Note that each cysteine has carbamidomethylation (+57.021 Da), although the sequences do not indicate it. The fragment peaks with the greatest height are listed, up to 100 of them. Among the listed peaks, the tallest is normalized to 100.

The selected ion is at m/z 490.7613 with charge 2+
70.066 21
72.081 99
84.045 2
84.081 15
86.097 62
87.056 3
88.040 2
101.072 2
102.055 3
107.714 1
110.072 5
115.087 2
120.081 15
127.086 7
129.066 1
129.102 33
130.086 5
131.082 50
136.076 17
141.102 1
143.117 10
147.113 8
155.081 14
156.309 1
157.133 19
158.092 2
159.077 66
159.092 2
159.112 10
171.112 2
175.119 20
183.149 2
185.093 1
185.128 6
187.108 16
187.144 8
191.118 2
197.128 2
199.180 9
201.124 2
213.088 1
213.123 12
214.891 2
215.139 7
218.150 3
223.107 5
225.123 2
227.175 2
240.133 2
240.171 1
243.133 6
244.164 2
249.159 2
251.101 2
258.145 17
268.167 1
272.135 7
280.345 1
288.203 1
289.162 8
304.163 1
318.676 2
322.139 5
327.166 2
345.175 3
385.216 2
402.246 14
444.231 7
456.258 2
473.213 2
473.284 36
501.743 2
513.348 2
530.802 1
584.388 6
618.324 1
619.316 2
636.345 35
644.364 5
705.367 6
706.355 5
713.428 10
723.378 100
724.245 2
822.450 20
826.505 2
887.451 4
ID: SAVSYALNR, 0.99
Elemental formula: C42H69N13O14; Mass error: -0.7 ppm; Bond coverage: 7 of 8; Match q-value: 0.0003; Residues whose order the peaks leave open: S1-A2
Assignments:
* 72.081 = immonium V
* 86.097 = immonium L/I
* 87.056 = immonium N
* 131.082 = a2
* 136.076 = immonium Y
* 143.117 = int(AV-CO)
* 157.133 = int(AL-CO)
* 158.092 = y1-NH3
* 159.077 = b2
* 159.112 = int(VS-CO)
* 171.112 = int(AV)
* 175.119 = y1
* 185.128 = int(AL)
* 187.108 = int(VS)
* 223.107 = int(SY-CO)
* 240.133 = b3-H2O
* 251.101 = int(SY)
* 258.145 = b3
* 272.135 = y2-NH3
* 289.162 = y2
* 318.676 = y5 2+
* 322.139 = int(SYA)
* 327.166 = b4-H2O
* 345.175 = b4
* 385.216 = y3-NH3
* 402.246 = y3
* 456.258 = y4-NH3
* 473.284 = y4
* 619.316 = y5-NH3
* 636.345 = y5
* 705.367 = y6-H2O
* 706.355 = y6-NH3
* 723.378 = y6
* 822.450 = y7

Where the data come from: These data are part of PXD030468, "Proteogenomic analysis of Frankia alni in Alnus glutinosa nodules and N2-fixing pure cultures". Recorded for this sample: organism: Frankia alni; strain: ACN14a. Digestion enzyme: trypsin. Run on Q Exactive HF.